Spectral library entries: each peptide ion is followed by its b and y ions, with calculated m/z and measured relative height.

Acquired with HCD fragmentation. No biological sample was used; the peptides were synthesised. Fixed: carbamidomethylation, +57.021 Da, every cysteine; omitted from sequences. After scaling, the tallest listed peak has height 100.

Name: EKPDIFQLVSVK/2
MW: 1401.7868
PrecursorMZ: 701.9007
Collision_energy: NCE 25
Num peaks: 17
147.113 4 y1
246.181 2 y2
258.145 6 b2
333.213 9 y3
432.282 3 y4
470.225 2 b4
545.366 3 y5
573.332 55 y10(2+)
583.309 4 b5
637.379 9 y11(2+)
673.424 4 y6
820.493 15 y7
933.577 7 y8
1048.604 4 y9
1070.588 2 b9
1145.656 100 y10
1256.688 1 b11

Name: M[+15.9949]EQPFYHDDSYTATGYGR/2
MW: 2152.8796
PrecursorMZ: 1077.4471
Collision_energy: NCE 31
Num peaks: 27
175.119 6 y1
232.140 7 y2
277.085 27 b2
395.204 4 y3
405.144 53 b3
452.225 15 y4
553.273 16 y5
624.310 14 y6
649.265 7 b5
671.787 26 y12(2+)
725.358 18 y7
753.318 19 y13(2+)
812.328 7 b6
826.852 6 y14(2+)
875.379 100 y15(2+)
888.421 10 y8
939.408 5 y16(2+)
949.387 4 b7
975.453 43 y9
1064.414 4 b8
1090.480 36 y10
1205.507 57 y11
1342.566 80 y12
1505.629 34 y13
1601.621 2 b13
1652.698 11 y14
1749.750 47 y15

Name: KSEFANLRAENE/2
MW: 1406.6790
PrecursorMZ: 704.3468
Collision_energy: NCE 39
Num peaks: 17
148.060 9 y1
216.134 18 b2
262.103 11 y2
345.177 9 b3
462.183 5 y4
473.759 4 b8(2+)
492.245 7 b4
563.282 4 b5
573.799 4 b10(2+)
618.284 21 y5
731.368 28 y6
790.409 4 b7
845.411 46 y7
916.448 82 y8
1063.517 81 y9
1192.559 53 y10
1279.591 100 y11

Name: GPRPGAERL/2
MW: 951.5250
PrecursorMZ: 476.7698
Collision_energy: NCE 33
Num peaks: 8
155.081 9 b2
288.203 14 y2
311.183 32 b3
411.222 23 b8(2+)
536.294 14 b6
545.304 5 y5
642.357 100 y6
665.337 32 b7

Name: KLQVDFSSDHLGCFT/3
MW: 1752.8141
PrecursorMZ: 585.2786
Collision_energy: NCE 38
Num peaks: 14
120.066 100 y1
242.186 15 b2
267.134 15 y2
370.245 21 b3
427.165 7 y3
469.313 14 b4
579.283 52 b10(2+)
584.340 39 b5
597.270 5 y5
635.825 10 b11(2+)
664.336 23 b12(2+)
731.409 14 b6
744.351 6 b13(2+)
1020.500 53 b9

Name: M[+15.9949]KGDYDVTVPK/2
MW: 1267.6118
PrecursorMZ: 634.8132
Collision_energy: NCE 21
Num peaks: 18
147.113 4 y1
244.166 100 y2
276.138 20 b2
333.159 1 b3
343.234 6 y3
444.282 4 y4
448.186 5 b4
463.700 1 b8(2+)
543.350 12 y5
611.249 2 b5
658.377 1 y6
726.276 12 b6
821.440 6 y7
825.345 5 b7
926.392 6 b8
936.467 4 y8
993.489 31 y9
1025.461 61 b9

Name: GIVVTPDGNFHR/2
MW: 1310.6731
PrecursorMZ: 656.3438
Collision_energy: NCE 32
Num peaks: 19
171.113 29 b2
175.119 11 y1
270.181 60 b3
312.178 3 y2
369.250 9 b4
373.172 1 y6(2+)
421.699 33 y7(2+)
459.246 2 y3
470.297 7 b5
472.223 17 y8(2+)
521.757 1 y9(2+)
571.291 2 y10(2+)
573.289 1 y4
630.311 36 y5
745.338 9 y6
842.390 100 y7
943.438 50 y8
1042.506 29 y9
1141.575 6 y10

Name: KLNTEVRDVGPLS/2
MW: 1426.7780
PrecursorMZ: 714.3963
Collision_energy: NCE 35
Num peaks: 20
106.050 3 y1
219.134 7 y2
242.186 15 b2
316.187 14 y3
356.229 6 b3
373.208 8 y4
478.762 17 b8(2+)
528.296 4 b9(2+)
556.807 18 b10(2+)
605.333 21 b11(2+)
661.875 19 b12(2+)
743.405 14 y7
842.473 35 y8
956.516 18 b8
971.516 24 y9
1055.584 8 b9
1072.563 42 y10
1112.606 24 b10
1186.606 100 y11
1299.690 46 y12

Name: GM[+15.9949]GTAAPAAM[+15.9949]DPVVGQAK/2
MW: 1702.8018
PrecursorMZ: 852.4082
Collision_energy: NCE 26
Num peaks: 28
147.113 1 y1
205.064 3 b2
218.150 2 y2
262.086 2 b3
363.133 4 b4
403.230 10 y4
434.170 6 b5
502.298 5 y5
505.208 21 b6
600.308 29 y12(2+)
602.260 1 b7
635.827 11 y13(2+)
673.297 2 b8
698.420 19 y7
744.334 2 b9
750.380 3 y16(2+)
813.446 5 y8
891.370 1 b10
960.482 5 y9
1006.397 3 b11
1031.519 8 y10
1102.556 4 y11
1199.609 100 y12
1202.518 1 b13
1270.646 15 y13
1301.586 2 b14
1341.683 7 y14
1499.752 2 y16

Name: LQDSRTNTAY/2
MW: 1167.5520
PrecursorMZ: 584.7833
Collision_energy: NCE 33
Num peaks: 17
182.081 45 y1
242.150 32 b2
253.118 16 y2
354.166 2 y3
357.177 5 b3
408.204 7 b7(2+)
458.728 14 b8(2+)
494.246 2 b9(2+)
600.310 5 b5
701.358 3 b6
725.358 3 y6
812.390 28 y7
815.401 18 b7
916.448 21 b8
927.417 100 y8
987.485 21 b9
1055.475 16 y9

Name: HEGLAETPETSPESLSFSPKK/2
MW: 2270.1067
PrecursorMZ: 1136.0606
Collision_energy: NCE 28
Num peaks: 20
267.109 57 b2
324.130 7 b3
372.261 40 y3
437.214 42 b4
459.293 26 y4
508.251 48 b5
606.361 7 y5
637.294 75 b6
693.393 9 y6
738.342 100 b7
893.509 6 y8
964.437 11 b9
1003.010 28 y19(2+)
1065.485 8 b10
1067.531 13 y20(2+)
1119.604 24 y10
1152.517 8 b11
1307.684 11 y12
1533.780 59 y14
1634.827 10 y15